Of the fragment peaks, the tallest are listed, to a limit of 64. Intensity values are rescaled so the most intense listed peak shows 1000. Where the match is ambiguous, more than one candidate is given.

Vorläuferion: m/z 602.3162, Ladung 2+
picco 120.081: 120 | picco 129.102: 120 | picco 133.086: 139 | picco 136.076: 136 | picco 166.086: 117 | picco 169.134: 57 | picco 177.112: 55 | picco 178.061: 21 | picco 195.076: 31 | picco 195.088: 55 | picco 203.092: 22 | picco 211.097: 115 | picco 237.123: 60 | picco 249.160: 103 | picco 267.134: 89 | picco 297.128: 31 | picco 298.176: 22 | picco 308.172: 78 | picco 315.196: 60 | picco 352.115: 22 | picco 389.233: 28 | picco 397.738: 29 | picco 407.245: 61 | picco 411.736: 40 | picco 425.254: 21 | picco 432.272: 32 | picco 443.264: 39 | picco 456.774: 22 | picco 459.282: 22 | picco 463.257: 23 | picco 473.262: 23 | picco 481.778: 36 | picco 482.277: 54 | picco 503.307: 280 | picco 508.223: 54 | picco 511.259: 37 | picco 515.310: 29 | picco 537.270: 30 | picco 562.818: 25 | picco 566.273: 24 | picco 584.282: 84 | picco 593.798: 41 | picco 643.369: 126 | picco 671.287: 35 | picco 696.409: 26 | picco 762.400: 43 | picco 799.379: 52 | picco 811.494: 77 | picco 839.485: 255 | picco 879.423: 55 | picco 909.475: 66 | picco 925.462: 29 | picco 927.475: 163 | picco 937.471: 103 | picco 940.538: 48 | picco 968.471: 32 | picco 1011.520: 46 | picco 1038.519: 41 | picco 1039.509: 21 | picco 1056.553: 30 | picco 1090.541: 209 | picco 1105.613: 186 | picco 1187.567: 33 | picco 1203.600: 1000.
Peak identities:
| m/z | ion |
|---|---|
| 1090.54 | y(8) |
| 927.48 | y(7) |
| 136.08 | Y immonium |
| 120.08 | F immonium |
| 166.09 | y(1) |
| 249.16 | a(2) |
| 508.22 | y(4) |
| 799.38 | y(6) |
| 593.80 | p-NH3++ |
| 511.26 | b(8)-NH3++ |
| 671.29 | y(5) |
| 297.13 | y(2) |
| 696.41 | b(5) |
Top candidate: IYKKYPNMF [99%]
Elemental formula: C59H86N12O13S; Precursor error: +1.7 ppm; Intensity explained: 22%; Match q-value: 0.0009; Source protein: Adenosylhomocysteinase 3 (AHCYL2, Q96HN2); Residues: 318-326; Neutral mass: 1202.618 Da

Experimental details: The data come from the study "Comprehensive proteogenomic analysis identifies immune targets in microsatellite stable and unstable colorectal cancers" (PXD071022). The sample derives from Homo sapiens. Experimental condition: material: primary tumor tissue (large intestine); clinical group: colorectal adenocarcinoma; extract: HLA class I peptides (W6/32 immunoprecipitation). No digest: the peptides were measured without adding a protease. Recorded on Orbitrap Ascend.